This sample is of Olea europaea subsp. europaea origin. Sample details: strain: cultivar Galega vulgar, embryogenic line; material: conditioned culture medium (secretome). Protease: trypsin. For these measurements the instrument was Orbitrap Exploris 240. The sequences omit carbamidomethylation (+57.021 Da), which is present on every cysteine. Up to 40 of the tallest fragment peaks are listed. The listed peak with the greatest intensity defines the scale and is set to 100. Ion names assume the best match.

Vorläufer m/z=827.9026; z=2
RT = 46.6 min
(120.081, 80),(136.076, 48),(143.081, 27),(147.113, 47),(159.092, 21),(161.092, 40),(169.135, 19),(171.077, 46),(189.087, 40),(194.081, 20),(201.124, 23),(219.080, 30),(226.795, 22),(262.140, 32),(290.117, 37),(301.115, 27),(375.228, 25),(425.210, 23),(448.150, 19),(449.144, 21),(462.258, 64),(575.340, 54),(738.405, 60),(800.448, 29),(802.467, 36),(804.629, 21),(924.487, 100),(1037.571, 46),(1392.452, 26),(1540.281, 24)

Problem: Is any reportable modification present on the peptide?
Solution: None.

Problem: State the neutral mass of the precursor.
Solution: It is 1653.791 Da, since (m/z − 1.00728) × 2 gives that value.

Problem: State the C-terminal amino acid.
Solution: Lysine [K].

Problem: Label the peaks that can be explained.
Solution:
- 136.076: Imm-Y
- 147.113: y1
- 159.092: Imm-W
- 161.092: a2
- 171.077: b2-H2O
- 189.087: b2
- 201.124: internal-LS
- 262.140: y2
- 301.115: internal-DGQ
- 375.228: y3
- 462.258: y4
- 575.340: y5
- 738.405: y6
- 924.487: y7
- 1037.571: y8

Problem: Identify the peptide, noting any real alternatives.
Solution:
* TSEDGQIWYLSLDK (secure)

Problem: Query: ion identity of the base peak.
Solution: What appears at m/z 924.487 is y7, namely the last 7 residues (WYLSLDK), charge 1+.

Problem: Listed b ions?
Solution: b2.